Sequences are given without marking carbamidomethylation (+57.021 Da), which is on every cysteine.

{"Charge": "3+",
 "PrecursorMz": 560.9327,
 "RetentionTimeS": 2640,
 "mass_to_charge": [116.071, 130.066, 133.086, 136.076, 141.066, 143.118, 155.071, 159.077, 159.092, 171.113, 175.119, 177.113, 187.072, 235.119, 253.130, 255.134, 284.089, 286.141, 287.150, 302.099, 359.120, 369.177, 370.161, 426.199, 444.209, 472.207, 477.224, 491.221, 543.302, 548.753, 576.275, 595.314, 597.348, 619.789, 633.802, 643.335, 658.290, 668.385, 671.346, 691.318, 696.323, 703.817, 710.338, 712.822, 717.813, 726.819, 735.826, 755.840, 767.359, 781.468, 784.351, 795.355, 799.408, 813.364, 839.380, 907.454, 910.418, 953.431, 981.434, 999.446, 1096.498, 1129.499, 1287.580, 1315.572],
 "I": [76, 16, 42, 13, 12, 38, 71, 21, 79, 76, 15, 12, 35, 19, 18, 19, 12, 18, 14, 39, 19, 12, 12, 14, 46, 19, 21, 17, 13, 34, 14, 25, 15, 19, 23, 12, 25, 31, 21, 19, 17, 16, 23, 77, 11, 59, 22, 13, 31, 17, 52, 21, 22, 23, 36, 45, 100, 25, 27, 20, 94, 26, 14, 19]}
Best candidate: IGEDGLWAEDRWHP
Match confidence: confident, 99%
Modified residues: none; Error: +4.2 ppm; Matched intensity: 51%; Bond coverage: 12 of 13; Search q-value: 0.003; Protein: Nitrate oxidoreductase, beta subunit (nxrB, A0A0S4KR75); Location: 285-298; Protein's organism: Candidatus Nitrospira; Order not fixed by the main ion series: R11-W12
Annotated peaks: y(1) 116.071; a(2) 143.118; GE-CO internal 159.077; Imm-W 159.092; b(2) 171.113; GE internal 187.072; y(2)-H2O 235.119; y(2) 253.130; GED-H2O internal 284.089; DGL internal 286.141; GED internal 302.099; GEDG internal 359.120; a(5) 444.209; b(5) 472.207; y(8)(2+) 548.753; y(4) 595.314; y(10)(2+) 633.802; y(11)(2+) 691.318; y(5) 710.338; y(12)(2+) 755.840; y(13)(2+) 784.351; y(6) 839.380; y(7) 910.418; b(9)-H2O 953.431; y(8) 1096.498

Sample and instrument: Derived from Candidatus Nitrospira inopinata. Peptides were produced with trypsin as the protease. Spectra were recorded on Q Exactive HF using HCD fragmentation.